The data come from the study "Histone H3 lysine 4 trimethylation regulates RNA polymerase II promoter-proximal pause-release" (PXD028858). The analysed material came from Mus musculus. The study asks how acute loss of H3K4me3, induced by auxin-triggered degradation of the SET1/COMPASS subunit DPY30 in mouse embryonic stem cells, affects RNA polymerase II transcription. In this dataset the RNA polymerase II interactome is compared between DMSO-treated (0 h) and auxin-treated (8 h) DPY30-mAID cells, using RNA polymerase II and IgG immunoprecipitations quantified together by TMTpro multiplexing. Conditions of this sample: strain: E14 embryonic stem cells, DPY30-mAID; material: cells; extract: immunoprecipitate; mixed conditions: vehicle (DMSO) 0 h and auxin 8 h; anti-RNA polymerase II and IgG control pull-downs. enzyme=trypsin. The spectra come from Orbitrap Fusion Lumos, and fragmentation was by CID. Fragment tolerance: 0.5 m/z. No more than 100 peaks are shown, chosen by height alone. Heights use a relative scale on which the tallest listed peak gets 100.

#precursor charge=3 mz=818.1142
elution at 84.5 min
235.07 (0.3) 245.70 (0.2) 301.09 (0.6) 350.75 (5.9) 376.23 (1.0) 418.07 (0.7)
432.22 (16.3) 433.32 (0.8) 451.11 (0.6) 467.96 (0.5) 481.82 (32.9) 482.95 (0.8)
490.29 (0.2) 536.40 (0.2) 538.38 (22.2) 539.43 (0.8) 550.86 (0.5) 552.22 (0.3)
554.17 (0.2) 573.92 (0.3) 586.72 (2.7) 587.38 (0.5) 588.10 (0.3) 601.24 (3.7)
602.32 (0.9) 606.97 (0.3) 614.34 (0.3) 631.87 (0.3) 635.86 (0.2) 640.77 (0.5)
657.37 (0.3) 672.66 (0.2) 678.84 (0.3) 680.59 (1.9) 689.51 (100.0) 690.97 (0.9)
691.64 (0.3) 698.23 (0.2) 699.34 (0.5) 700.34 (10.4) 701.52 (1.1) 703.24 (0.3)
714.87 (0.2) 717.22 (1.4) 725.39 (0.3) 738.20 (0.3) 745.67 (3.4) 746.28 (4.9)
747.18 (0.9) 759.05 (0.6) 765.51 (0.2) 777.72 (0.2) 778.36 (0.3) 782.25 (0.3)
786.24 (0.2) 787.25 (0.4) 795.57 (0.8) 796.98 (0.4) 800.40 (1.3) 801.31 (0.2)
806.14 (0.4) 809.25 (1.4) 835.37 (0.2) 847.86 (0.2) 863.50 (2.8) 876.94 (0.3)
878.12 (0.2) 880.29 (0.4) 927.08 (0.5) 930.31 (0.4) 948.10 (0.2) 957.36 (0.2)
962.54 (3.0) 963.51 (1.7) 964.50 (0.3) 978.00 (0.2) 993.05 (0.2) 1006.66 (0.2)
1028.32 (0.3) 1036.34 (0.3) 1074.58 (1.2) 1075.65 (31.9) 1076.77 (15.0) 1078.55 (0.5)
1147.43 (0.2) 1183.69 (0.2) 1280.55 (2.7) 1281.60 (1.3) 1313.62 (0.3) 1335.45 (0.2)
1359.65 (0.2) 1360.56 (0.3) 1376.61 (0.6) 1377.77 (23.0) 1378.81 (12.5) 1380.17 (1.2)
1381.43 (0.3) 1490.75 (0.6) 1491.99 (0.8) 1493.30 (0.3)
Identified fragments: y8 (1280.55), y9 (1377.77), y9^2+ (689.51), y10^2+ (746.28), b3 (601.24), b4 (700.34), b5 (863.50), b5^2+ (432.22), b6 (962.54), b6^2+ (481.82), b7 (1075.65), b7^2+ (538.38), b8^2+ (586.72), b3 M+1 (602.32), b4 M+1 (701.52), b6 M+1 (963.51), b7 M+1 (1076.77), y8 M+1 (1281.60), y9 M+1 (1378.81)
Peptide matches:
1) [+304.2071]-APQVYVLPPPEEEM[+15.9949]TK[+304.2071]	0.90
Calculated monoisotopic mass: 2451.3216 Da | Matched intensity: 86% | Bonds covered: 6 of 15 | Stretches of unproven order: A1-Q3, P9-K16